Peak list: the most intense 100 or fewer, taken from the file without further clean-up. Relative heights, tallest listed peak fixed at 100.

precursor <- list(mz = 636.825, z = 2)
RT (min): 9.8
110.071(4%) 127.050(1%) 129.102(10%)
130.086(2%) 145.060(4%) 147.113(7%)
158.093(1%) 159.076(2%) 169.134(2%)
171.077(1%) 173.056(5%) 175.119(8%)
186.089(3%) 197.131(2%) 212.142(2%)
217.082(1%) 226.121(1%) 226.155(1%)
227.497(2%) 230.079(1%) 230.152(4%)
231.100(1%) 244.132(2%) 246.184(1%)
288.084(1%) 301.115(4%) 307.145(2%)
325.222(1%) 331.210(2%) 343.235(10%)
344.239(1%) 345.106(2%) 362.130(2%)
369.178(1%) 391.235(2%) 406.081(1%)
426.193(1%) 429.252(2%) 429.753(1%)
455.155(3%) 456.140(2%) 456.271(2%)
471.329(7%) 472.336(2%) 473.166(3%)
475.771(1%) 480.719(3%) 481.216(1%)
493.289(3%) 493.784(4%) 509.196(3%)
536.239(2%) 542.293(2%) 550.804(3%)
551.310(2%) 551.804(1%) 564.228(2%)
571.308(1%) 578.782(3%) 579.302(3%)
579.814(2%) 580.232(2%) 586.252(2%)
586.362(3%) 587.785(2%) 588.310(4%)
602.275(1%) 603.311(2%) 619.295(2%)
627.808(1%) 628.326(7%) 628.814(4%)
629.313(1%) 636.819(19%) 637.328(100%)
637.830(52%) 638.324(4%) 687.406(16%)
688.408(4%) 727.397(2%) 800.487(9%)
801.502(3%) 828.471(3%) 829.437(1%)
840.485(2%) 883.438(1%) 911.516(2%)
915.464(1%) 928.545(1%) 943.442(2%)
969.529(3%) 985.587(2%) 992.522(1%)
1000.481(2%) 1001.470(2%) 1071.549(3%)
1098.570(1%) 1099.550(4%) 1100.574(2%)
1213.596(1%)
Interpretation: DGN[+0.9840]GQITDKPVK
Est. probability: 0.99
Mods: deamidation on N3 | Intensity explained: 29% | Cleavages seen: 11 of 11 | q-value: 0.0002 | Protein match: Desmoglein 2 (DSG2, A0AAA9RYG1) | Residues: 324-335 | Taxon: Bos taurus | Neutral mass: 1271.635 Da
Assigned peaks:
687.406  y6
129.102  y1-H2O
343.235  y3
800.487  y7
471.329  y4
628.326  prec-NH3 2+
147.113  y1
173.056  b2
145.060  a2
688.408  y6 13C
301.115  int N[+0.9840]GQ
493.289  y9 2+
473.166  b5
550.804  y10 2+
586.362  y5
455.155  b5-H2O
579.302  y11 2+
130.086  y1-NH3
551.310  y10 2+ 13C
456.271  y8-NH3 2+
911.516  y8-NH3
345.106  b4
985.587  y9
586.252  b6
542.293  y10-NH3 2+
472.336  y4 13C
456.140  b5-NH3
344.239  y3 13C
246.184  y2
230.079  int GN[+0.9840]G
288.084  b3
928.545  y8
325.222  y3-H2O

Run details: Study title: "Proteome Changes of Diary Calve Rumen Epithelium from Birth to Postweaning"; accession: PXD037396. The sample was prepared from Bos taurus. The sample: strain: Holstein; material: rumen epithelium. Protease used: trypsin. Note that the data were acquired on Q Exactive HF with HCD fragmentation.